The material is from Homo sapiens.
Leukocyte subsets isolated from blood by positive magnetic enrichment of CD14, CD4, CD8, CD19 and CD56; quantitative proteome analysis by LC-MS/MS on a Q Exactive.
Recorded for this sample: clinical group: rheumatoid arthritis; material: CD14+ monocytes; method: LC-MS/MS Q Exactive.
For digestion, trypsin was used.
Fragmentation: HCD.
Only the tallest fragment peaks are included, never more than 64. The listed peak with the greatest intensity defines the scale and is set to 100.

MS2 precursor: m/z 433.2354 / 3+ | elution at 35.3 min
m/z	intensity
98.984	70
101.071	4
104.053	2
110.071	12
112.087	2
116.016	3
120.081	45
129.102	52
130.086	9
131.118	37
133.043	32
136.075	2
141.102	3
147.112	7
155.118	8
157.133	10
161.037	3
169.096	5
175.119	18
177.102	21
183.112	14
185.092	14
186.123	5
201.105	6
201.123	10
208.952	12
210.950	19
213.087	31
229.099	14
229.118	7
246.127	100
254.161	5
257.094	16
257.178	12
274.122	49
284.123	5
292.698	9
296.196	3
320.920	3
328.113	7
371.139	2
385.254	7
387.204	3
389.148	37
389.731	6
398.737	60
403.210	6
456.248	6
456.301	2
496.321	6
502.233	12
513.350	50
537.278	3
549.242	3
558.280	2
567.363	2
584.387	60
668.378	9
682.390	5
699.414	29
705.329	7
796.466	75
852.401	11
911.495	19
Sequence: IC(+57.02)LDPDAPRIK - 99%
Chemical formula: C56H96N16O17S | Calculated monoisotopic mass: 1296.6860 Da | Intensity explained: 66% | From protein: Platelet basic protein (PPBP, P02775) | Position in protein: 104-114 | Stretches of unproven order: I1-C2, P8-I10
Annotation: [(112.087, "imm(R-17)"), (129.102, "y1-18"), (130.086, "y1-17"), (133.043, "imm(C(cam))"), (141.102, "AP-28 internal"), (147.112, "y1"), (169.096, "AP internal"), (185.092, "DP-28 internal"), (201.123, "LD-28 internal"), (213.087, "DP internal"), (229.118, "LD internal"), (246.127, "a2"), (254.161, "PR internal"), (257.178, "y4^2"), (274.122, "b2"), (284.123, "PDA internal"), (292.698, "y5^2"), (328.113, "DPD internal"), (387.204, "b3"), (389.148, "C(+57.02)LD internal"), (389.731, "y7-18^2"), (398.737, "y7^2"), (456.248, "y8^2"), (496.321, "y4-17"), (502.233, "b4"), (513.350, "y4"), (537.278, "PDAPR internal"), (567.363, "y5-17"), (584.387, "y5"), (682.390, "y6-17"), (699.414, "y6"), (796.466, "y7"), (911.495, "y8")]